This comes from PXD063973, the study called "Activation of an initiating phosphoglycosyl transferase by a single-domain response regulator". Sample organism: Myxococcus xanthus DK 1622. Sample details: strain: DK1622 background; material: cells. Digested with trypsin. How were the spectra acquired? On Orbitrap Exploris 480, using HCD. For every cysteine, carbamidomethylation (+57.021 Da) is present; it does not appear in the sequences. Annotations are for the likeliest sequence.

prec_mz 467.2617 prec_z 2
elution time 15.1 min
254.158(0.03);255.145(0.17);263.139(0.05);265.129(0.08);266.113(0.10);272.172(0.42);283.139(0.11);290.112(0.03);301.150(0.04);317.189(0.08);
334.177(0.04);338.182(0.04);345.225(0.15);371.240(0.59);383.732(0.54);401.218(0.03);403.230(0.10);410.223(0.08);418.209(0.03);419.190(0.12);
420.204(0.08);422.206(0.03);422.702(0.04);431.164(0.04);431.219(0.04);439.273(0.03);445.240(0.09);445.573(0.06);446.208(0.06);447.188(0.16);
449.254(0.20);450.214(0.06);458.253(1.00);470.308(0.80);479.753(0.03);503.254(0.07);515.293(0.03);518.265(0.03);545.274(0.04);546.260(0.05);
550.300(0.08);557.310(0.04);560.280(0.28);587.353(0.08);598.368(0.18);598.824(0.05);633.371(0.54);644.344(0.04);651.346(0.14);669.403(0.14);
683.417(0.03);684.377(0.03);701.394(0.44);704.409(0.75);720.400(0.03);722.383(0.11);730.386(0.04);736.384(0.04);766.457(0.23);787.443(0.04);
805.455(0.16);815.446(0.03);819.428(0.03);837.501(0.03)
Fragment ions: 272.172 = y2+; 371.240 = y3+; 470.308 = y4+; 633.371 = y5+; 317.189 = y5++; 704.409 = y6+; 805.455 = y7+; 403.230 = y7++; 301.150 = b3+; 255.145 = y2-NH3+; 787.443 = y7-H2O+; 283.139 = b3-H2O+; 447.188 = b4-NH3+; 545.274 = b5-H2O+; 546.260 = b5-NH3+; 644.344 = b6-H2O+; 458.253 = parent-H2O++; 263.139 = int(YV); 334.177 = int(AYV)
Proposed peptide: QTAYVVPR, 0.99
Elemental formula: C42H68N12O12; Calculated mass: 932.5080 Da; Intensity explained: 56%; Cleavages seen: 6 of 7; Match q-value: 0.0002; Protein: DEAD-box ATP-dependent RNA helicase RhpA (deaD, Q1D5I0); Species: Myxococcus xanthus; Precursor neutral mass: 932.509 Da; Order taken from the database: P7-R8